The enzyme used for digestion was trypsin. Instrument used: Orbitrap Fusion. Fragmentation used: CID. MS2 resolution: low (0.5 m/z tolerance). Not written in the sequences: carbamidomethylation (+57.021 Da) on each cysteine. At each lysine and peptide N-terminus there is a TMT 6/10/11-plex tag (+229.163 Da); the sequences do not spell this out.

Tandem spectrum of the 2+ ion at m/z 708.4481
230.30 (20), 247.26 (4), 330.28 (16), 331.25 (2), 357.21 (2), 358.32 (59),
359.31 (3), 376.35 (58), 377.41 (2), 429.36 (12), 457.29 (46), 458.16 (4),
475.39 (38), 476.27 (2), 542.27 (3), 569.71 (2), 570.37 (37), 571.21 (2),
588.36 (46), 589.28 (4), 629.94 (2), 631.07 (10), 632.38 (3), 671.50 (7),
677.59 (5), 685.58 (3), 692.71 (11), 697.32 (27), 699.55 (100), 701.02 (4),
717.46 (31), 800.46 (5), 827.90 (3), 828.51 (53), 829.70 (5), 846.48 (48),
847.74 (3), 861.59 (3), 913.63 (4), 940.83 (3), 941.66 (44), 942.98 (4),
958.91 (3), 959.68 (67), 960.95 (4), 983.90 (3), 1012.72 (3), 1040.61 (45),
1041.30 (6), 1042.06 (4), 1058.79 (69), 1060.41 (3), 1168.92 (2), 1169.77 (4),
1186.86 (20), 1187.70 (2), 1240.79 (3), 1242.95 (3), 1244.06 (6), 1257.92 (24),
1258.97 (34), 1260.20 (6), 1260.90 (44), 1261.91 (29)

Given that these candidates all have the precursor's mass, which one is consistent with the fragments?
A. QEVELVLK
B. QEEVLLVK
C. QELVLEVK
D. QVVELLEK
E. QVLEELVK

Which one? E, QVLEELVK. b and y ions with a match: 7 for A, 10 for B, 9 for C, 7 for D and 14 for E.

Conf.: confident
Fragment matches:
- a1, 330.28
- b1, 358.32
- y1, 376.35
- y1 13C, 377.41
- a2, 429.36
- b2, 457.29
- b2 13C, 458.16
- y2, 475.39
- y2 13C, 476.27
- b3, 570.37
- b3 13C, 571.21
- y3, 588.36
- y3 13C, 589.28
- a4, 671.50
- y4, 717.46
- b5, 828.51
- b5 13C, 829.70
- y5, 846.48
- a6, 913.63
- b6, 941.66
- y6, 959.68
- a7, 1012.72
- b7, 1040.61
- y7, 1058.79